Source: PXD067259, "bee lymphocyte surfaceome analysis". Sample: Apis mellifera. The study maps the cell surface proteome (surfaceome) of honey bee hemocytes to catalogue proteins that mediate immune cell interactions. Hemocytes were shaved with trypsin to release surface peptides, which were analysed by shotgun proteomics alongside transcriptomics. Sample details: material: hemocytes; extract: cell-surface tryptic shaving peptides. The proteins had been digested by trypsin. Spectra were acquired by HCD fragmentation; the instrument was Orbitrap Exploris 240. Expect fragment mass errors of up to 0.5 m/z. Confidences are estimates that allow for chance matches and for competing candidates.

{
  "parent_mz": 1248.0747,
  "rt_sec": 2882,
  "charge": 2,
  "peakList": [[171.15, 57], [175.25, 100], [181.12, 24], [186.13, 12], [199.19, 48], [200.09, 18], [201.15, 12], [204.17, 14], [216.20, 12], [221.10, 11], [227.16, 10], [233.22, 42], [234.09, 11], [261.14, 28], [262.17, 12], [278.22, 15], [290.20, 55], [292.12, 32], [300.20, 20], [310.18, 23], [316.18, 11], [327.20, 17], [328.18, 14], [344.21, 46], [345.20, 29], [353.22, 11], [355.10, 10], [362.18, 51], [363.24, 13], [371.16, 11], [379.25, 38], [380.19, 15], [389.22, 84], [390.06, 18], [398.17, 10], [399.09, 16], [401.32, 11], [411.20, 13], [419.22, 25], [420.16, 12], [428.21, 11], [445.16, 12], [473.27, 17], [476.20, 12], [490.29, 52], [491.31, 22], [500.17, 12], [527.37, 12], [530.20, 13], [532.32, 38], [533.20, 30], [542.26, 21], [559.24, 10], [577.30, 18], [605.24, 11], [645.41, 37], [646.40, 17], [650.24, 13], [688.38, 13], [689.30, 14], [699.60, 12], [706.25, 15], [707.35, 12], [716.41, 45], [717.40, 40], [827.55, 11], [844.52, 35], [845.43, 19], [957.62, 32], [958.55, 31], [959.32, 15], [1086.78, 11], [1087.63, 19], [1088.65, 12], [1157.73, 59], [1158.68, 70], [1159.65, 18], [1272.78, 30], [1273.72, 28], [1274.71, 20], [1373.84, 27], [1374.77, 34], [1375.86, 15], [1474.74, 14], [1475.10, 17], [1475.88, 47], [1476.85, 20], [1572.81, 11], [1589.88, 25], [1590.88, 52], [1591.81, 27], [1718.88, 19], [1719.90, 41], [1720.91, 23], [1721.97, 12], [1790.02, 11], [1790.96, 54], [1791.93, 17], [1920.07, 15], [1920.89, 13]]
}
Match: TPYQSEAEDTTDAELQALLEDR, 99%
PTMs: none
Chemical formula: C104H163N27O44
Error: +0.1 ppm
Matched intensity: 43%
Cleavages seen: 20 of 21
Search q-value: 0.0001
Protein match: peptidylprolyl isomerase (LOC550701, A0A7M7MQV9)
Location: 217-238
Organism: Apis mellifera
Observed mass: 2494.135 Da
Assigned peaks: 175.25 -> y1, 290.20 -> y2, 419.22 -> y3, 532.32 -> y4, 645.41 -> y5, 716.41 -> y6, 844.52 -> y7, 957.62 -> y8, 1086.78 -> y9, 1157.73 -> y10, 1272.78 -> y11, 1373.84 -> y12, 1474.74 -> y13, 1589.88 -> y14, 1718.88 -> y15, 1790.02 -> y16, 199.19 -> b2, 362.18 -> b3, 490.29 -> b4, 577.30 -> b5, 706.25 -> b6, 827.55 -> y7-NH3, 1572.81 -> y14-NH3, 181.12 -> b2-H2O, 344.21 -> b3-H2O, 473.27 -> b4-NH3, 559.24 -> b5-H2O, 688.38 -> b6-H2O, 689.30 -> b6-NH3, 171.15 -> a2, 363.24 -> b3+i, 491.31 -> b4+i, 646.40 -> y5+i, 845.43 -> y7+i, 1273.72 -> y11+i